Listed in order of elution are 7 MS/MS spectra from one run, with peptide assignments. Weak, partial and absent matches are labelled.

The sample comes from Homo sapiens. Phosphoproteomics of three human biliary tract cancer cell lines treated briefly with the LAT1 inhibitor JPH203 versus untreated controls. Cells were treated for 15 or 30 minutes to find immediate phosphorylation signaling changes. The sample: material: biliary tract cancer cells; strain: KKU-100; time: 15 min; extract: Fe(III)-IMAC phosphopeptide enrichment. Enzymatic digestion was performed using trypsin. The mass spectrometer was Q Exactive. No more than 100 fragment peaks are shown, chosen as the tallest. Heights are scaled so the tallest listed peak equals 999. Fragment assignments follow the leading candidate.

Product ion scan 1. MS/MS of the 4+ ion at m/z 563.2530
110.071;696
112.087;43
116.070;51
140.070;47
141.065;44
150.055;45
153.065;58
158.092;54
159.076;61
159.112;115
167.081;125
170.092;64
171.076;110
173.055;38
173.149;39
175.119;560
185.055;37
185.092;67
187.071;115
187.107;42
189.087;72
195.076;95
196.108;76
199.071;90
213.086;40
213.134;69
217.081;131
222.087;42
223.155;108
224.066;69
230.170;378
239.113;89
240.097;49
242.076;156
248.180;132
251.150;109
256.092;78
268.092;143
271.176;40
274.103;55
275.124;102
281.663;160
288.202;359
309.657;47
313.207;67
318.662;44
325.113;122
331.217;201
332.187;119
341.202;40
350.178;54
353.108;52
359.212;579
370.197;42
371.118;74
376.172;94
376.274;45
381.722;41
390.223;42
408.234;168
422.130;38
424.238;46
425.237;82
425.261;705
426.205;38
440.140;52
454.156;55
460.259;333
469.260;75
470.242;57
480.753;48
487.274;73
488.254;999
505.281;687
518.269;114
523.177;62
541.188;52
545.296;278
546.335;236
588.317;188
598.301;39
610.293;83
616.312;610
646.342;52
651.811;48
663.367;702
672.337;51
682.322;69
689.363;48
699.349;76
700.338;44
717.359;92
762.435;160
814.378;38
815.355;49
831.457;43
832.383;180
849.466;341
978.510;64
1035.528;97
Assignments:
Imm-H 110.071
Imm-R-NH3 112.087
y1-NH3 158.092
int. GE-CO 159.076
int. SV-CO 159.112
int. DG 173.055
y1 175.119
int. GE 187.071
int. SV 187.107
int. TD-CO 189.087
int. TD-H2O 199.071
y3^2+ 213.134
int. TD 217.081
int. HI-CO 223.155
intact tag 230.170
int. TH 239.113
int. HI 251.150
int. GES-H2O 256.092
y2-NH3 271.176
int. GES 274.103
int. HH 275.124
y4^2+ 281.663
y2 288.202
a1 331.217
y5^2+ 332.187
b1 359.212
int. THH 376.172
y6^2+ 381.722
y3-NH3 408.234
y7^2+ 425.237
y3 425.261
a2 460.259
b2-H2O 470.242
y8-H2O^2+ 480.753
b2 488.254
y9^2+ 518.269
y4-NH3 545.296
a3 588.317
b3-H2O 598.301
y11-H3PO4^2+ 610.293
b3 616.312
y5-NH3 646.342
y5 663.367
a4 689.363
b4-H2O 699.349
b4-NH3 700.338
b4 717.359
y6 762.435
b5-H2O 814.378
b5-NH3 815.355
y7-H2O 831.457
b5 832.383
y7 849.466
y8 978.510
y9 1035.528
Match: [+229.1629]-EEQTDTS[+79.9663]DGESVTHHIR 90%; else [+229.1629]-EEQTDT[+79.9663]SDGESVTHHIR 5%
Localization is not certain.
PTMs: a TMT 6/10/11-plex tag on the N-terminus and phosphorylation on S7; Precursor error: +1.3 ppm; Intensity explained: 74%

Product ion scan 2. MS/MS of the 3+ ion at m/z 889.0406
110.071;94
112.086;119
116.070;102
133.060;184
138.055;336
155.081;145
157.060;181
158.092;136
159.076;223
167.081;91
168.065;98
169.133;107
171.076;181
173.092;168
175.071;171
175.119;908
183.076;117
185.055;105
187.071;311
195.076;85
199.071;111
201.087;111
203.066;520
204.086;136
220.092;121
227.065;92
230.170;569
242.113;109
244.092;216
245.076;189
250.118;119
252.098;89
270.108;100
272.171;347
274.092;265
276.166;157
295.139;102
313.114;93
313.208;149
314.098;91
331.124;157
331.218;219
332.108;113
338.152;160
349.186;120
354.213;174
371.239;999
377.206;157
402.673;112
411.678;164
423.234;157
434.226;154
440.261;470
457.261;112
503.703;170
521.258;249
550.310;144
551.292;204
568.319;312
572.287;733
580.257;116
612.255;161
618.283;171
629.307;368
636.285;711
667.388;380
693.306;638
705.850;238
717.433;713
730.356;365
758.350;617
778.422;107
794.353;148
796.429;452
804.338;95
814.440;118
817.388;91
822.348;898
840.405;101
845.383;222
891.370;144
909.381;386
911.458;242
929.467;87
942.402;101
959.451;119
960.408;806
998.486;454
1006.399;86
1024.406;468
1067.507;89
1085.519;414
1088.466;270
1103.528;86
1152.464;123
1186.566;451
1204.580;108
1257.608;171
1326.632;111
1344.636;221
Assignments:
Imm-R-NH3 112.086
int. AT-H2O 155.081
int. SS-H2O 157.060
y1-NH3 158.092
int. AS 159.076
int. AT 173.092
int. SS 175.071
y1 175.119
int. SD-H2O 185.055
int. GE 187.071
int. SD 203.066
int. DE-H2O 227.065
intact tag 230.170
int. DQ 244.092
int. DE 245.076
int. SDQ-H2O 313.114
int. ESD-H2O 314.098
int. SDQ 331.124
int. ESD 332.108
y3-NH3 354.213
y3 371.239
b1 377.206
b2 434.226
y4-H3PO4 440.261
b3-CH4SO 457.261
b3 521.258
y5-H3PO4 568.319
b4-CH4SO 572.287
y12-H3PO4^2+ 629.307
b4 636.285
y6-H3PO4 667.388
b5 693.306
b6-CH4SO 758.350
a6 794.353
y7-H3PO4 796.429
b6-H2O 804.338
b6 822.348
b7-CH4SO 845.383
b7-H2O 891.370
b7 909.381
y8-H3PO4 911.458
b8-CH4SO 960.408
y9-H3PO4 998.486
b8-H2O 1006.399
b8 1024.406
y10-H3PO4 1085.519
b9-CH4SO 1088.466
b9 1152.464
y11-H3PO4 1186.566
y12-H3PO4 1257.608
y13-H3PO4 1344.636
Match: [+229.1629]-M[+15.9949]GSDGESDQASATSSDEVQS[+79.9663]PVR 99%
PTMs: a TMT 6/10/11-plex tag on the N-terminus, oxidation on M1 and phosphorylation on S20; Precursor error: -2.3 ppm; Intensity explained: 69%

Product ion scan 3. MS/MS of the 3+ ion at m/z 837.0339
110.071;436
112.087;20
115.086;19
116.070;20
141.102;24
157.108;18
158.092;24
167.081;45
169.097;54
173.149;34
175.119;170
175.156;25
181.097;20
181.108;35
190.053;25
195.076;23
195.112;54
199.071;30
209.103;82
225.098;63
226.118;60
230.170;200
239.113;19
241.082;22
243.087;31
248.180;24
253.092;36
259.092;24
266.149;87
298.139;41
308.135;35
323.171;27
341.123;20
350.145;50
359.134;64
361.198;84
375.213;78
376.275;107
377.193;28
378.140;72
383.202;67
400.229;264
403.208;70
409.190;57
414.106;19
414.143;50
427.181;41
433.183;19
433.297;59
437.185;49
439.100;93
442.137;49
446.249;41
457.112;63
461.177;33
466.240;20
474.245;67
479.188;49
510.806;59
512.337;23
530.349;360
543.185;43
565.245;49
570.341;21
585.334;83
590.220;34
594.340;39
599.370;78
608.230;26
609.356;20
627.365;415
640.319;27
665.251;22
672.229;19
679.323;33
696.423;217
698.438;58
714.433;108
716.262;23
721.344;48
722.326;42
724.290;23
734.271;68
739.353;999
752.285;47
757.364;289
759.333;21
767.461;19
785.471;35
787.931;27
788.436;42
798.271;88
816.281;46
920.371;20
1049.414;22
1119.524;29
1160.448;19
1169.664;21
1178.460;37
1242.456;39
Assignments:
Imm-H 110.071
b1 190.053
intact tag 230.170
b2-CH4SO 241.082
int. PPA 266.149
int. PAE 298.139
y1 376.275
int. PAHA 377.193
b3-CH4SO 378.140
int. PPAH 403.208
a3 414.143
int. PAEE 427.181
y2 433.297
b3 442.137
int. PPAHA 474.245
b4-CH4SO 479.188
y3-H2O 512.337
y3 530.349
b4 543.185
y10-H3PO4^2+ 585.334
y4-H3PO4 599.370
b5-CH4SO 608.230
b6-CH4SO 665.251
b5 672.229
y5-H3PO4 696.423
b7-CH4SO 752.285
y6-H3PO4 767.461
b7-H2O 798.271
b7 816.281
b9-CH4SO 920.371
b10-CH4SO 1049.414
y10-H3PO4 1169.664
b11-CH4SO 1178.460
b11 1242.456
Match: [+42.0106]-M[+15.9949]DHTEGSPAEEPPAHAPS[+79.9663]PGK[+229.1629] 98%
PTMs: acetylation on the N-terminus, oxidation on M1, phosphorylation on S18 and a TMT 6/10/11-plex tag on K21; Precursor error: -1.3 ppm; Intensity explained: 36%; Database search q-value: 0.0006

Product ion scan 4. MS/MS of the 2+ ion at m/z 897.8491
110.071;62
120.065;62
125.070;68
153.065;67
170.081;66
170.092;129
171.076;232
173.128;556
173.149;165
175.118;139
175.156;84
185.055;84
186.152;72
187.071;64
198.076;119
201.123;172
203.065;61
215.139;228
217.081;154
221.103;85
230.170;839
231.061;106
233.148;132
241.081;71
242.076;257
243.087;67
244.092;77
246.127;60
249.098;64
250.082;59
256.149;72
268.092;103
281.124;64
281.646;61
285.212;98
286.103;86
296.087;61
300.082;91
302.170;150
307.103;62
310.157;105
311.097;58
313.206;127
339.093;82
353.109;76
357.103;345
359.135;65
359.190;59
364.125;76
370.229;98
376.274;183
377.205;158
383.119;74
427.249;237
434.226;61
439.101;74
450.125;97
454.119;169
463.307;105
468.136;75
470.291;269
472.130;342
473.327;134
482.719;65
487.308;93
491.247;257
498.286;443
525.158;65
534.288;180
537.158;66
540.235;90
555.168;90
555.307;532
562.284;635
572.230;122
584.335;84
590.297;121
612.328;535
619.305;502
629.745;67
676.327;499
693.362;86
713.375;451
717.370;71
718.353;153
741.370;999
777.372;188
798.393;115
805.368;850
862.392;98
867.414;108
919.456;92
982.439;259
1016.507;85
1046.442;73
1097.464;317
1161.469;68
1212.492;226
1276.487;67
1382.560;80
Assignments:
y1 120.065
y2-H2O 215.139
intact tag 230.170
y2 233.148
int. GGE 244.092
y3-H2O 302.170
b2-CH4SO 370.229
b1 377.205
b3-CH4SO 427.249
b2 434.226
b3 491.247
b4-CH4SO 498.286
a4 534.288
b5-CH4SO 555.307
b4 562.284
b6-CH4SO 612.328
b5 619.305
b6 676.327
b7-CH4SO 741.370
a7 777.372
b8-CH4SO 798.393
b7 805.368
b8 862.392
b10-H3PO4 1046.442
b11-H3PO4 1161.469
b12-H3PO4 1276.487
Match: [+229.1629]-M[+15.9949]GGAGGEGS[+79.9663]DDDTSLT 80%; else [+229.1629]-M[+15.9949]GGAGGEGSDDDTS[+79.9663]LT 15%
Localization is not certain.

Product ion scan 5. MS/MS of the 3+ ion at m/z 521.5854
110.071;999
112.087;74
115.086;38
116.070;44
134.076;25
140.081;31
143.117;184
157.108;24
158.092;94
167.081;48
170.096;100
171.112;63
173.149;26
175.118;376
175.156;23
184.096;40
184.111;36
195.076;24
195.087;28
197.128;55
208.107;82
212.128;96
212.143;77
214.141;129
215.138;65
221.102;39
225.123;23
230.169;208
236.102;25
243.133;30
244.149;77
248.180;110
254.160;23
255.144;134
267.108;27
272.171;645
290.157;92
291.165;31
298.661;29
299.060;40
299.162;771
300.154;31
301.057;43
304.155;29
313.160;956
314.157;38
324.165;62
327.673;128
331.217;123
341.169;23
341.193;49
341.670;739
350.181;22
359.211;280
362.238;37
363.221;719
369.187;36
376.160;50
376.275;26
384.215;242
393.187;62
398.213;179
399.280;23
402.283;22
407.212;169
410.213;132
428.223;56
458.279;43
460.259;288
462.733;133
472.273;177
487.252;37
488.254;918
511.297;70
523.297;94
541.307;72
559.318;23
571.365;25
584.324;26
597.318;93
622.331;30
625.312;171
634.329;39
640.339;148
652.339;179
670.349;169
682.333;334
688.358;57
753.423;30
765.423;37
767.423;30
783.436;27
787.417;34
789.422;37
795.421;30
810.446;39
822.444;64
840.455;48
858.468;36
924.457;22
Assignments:
Imm-H 110.071
Imm-R-NH3 112.087
int. GI-CO 143.117
y1-H2O 157.108
y1-NH3 158.092
int. GI 171.112
y1 175.118
int. HG 195.087
int. IE-CO 215.138
int. IE-H2O 225.123
intact tag 230.169
int. IE 243.133
y2-H2O 254.160
y2-NH3 255.144
int. EH 267.108
y2 272.171
int. GIE 300.154
b3-H2O^2+ 304.155
b3^2+ 313.160
a1 331.217
y3-H3PO4 341.193
b4^2+ 341.670
b1 359.211
b5^2+ 398.213
y4-H3PO4 428.223
a2 460.259
b6^2+ 462.733
b2 488.254
y5-H3PO4 541.307
a3 597.318
b3 625.312
y6-H3PO4 670.349
b4 682.333
a5 767.423
y7-H3PO4 783.436
b5 795.421
y8-H3PO4 840.455
b6 924.457
Match: [+229.1629]-EEHGIELSS[+79.9663]PR 95%; else [+229.1629]-EEHGIELS[+79.9663]SPR 5%
Localization is not certain.
PTMs: a TMT 6/10/11-plex tag on the N-terminus and phosphorylation on S9; Precursor error: +0.2 ppm; Intensity explained: 60%

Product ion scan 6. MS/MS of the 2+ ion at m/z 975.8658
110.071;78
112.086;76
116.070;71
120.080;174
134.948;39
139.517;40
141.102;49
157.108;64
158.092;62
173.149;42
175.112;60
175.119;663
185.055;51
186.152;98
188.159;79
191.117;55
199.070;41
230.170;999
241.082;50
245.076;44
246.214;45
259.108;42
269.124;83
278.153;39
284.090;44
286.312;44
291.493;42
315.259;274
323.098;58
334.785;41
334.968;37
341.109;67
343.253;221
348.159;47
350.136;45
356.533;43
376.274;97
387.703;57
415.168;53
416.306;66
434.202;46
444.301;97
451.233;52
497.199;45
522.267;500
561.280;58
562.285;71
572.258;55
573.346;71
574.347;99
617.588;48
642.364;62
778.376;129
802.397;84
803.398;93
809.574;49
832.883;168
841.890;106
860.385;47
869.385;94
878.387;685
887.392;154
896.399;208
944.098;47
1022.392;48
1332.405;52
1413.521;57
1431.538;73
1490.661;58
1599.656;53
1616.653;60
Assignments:
Imm-R-NH3 112.086
Imm-F 120.080
y1-H2O 157.108
y1-NH3 158.092
y1 175.119
intact tag 230.170
a1 315.259
b1 343.253
a2 416.306
y3-NH3 434.202
b2 444.301
y3 451.233
y4 522.267
b3 573.346
b4-H3PO4 642.364
b5-H3PO4 802.397
Match: [+229.1629]-LTES[+79.9663]C[+57.0215]C[+57.0215]S[+79.9663]SDAFER 55%; else [+229.1629]-LTES[+79.9663]C[+57.0215]C[+57.0215]SS[+79.9663]DAFER 35%; else [+229.1629]-LTESC[+57.0215]C[+57.0215]S[+79.9663]S[+79.9663]DAFER 10%
Localization is not certain.

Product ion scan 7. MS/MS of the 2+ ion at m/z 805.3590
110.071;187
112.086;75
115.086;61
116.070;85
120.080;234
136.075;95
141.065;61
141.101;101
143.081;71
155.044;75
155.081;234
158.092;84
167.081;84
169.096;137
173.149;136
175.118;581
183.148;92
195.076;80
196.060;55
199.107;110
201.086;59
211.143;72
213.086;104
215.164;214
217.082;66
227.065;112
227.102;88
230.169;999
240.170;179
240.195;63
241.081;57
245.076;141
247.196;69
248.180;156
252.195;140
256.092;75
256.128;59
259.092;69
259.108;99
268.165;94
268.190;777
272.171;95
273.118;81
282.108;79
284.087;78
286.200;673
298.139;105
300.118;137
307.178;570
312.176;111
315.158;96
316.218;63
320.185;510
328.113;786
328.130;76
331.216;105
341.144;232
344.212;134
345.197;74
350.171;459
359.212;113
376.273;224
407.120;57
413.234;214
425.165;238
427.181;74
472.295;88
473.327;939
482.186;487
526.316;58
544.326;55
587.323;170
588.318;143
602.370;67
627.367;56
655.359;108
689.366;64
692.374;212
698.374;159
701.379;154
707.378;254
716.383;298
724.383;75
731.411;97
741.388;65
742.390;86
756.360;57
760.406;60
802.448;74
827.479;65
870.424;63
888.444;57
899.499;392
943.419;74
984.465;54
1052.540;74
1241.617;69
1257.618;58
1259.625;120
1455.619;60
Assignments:
Imm-R-NH3 112.086
y1-NH3 158.092
y1 175.118
intact tag 230.169
y2-NH3 273.118
a1 316.218
b1 344.212
b2-H3PO4 413.234
b3-H3PO4 526.316
b4-H3PO4 655.359
b5-H3PO4 742.390
prec-H3PO4^2+ 756.360
y8-H3PO4 888.444
Match: [+229.1629]-NS[+79.9663]LESIS[+79.9663]SIDR 45%; else [+229.1629]-NS[+79.9663]LESISS[+79.9663]IDR 30%; else [+229.1629]-NS[+79.9663]LES[+79.9663]ISSIDR 10%; else other 15%
Localization is not certain.